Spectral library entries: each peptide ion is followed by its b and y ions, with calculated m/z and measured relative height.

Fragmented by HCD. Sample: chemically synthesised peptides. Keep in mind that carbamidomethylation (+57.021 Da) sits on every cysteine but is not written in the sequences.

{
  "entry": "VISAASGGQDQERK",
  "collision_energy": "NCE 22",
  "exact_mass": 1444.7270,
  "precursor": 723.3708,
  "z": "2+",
  "moz": [213.160, 303.214, 442.266, 560.315, 573.779, 617.295, 886.427, 917.444, 1004.476, 1075.513, 1233.582],
  "h": [16, 23, 17, 28, 21, 100, 26, 26, 57, 28, 28],
  "label": ["b2", "y2", "b5", "y4", "y11++", "y12++", "b10", "y8", "y9", "y10", "y12"]
}

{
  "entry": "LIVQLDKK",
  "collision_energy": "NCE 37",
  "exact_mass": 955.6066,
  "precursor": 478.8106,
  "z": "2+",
  "moz": [147.113, 227.175, 275.208, 316.192, 326.244, 365.727, 390.235, 422.269, 454.302, 503.319, 631.377, 730.446, 843.530],
  "h": [15, 57, 70, 1, 2, 5, 29, 3, 2, 34, 27, 100, 16],
  "label": ["y1", "b2", "y2", "y5++", "b3", "y6++", "y3", "y7++", "b4", "y4", "y5", "y6", "y7"]
}

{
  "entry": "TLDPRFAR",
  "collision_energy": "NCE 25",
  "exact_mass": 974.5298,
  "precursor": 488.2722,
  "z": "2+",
  "moz": [175.119, 215.139, 323.693, 330.166, 381.206, 393.224, 437.748, 646.378, 761.405, 801.425],
  "h": [1, 1, 100, 1, 1, 1, 1, 1, 1, 1],
  "label": ["y1", "b2", "y5++", "b3", "y6++", "y3", "y7++", "y5", "y6", "b7"]
}

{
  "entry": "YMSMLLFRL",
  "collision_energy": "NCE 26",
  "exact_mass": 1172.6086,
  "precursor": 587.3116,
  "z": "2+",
  "moz": [132.102, 288.203, 295.111, 382.143, 396.744, 435.271, 505.780, 513.184, 521.764, 548.355, 626.268, 661.440, 739.352, 792.480, 879.512, 1010.553],
  "h": [1, 3, 20, 10, 1, 12, 1, 1, 3, 20, 1, 20, 1, 13, 100, 11],
  "label": ["y1", "y2", "b2", "b3", "y6++", "y3", "y8++", "b4", "b8++", "y4", "b5", "y5", "b6", "y6", "y7", "y8"]
}

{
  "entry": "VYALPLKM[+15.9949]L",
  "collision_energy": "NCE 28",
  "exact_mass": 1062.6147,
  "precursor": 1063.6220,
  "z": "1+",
  "moz": [263.139, 279.137, 334.176, 407.232, 447.260, 520.316, 544.313, 617.369, 657.397, 730.453, 785.492, 801.490, 932.527, 964.554],
  "h": [4, 3, 20, 19, 5, 2, 7, 100, 5, 13, 7, 6, 9, 2],
  "label": ["b2", "y2", "b3", "y3", "b4", "y4", "b5", "y5", "b6", "y6", "b7", "y7", "b8", "y8"]
}

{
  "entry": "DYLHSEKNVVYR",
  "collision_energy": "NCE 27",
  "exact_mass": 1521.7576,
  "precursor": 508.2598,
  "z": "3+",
  "moz": [175.119, 219.129, 268.663, 279.098, 325.685, 338.182, 389.732, 392.182, 437.251, 454.253, 494.230, 497.769, 529.241, 536.319, 543.764, 566.299, 593.299, 616.273, 622.841, 650.362, 704.373, 745.315, 778.457, 873.410, 907.500, 987.453, 994.532],
  "h": [12, 3, 3, 41, 5, 36, 8, 5, 92, 3, 29, 42, 13, 55, 20, 100, 3, 3, 84, 39, 4, 12, 2, 17, 2, 2, 8],
  "label": ["y1", "y3++", "y4++", "b2", "y5++", "y2", "y6++", "b3", "y3", "y7++", "b8++", "y8++", "b4", "y4", "b9++", "y9++", "b10++", "b5", "y10++", "y5", "y11++", "b6", "y6", "b7", "y7", "b8", "y8"]
}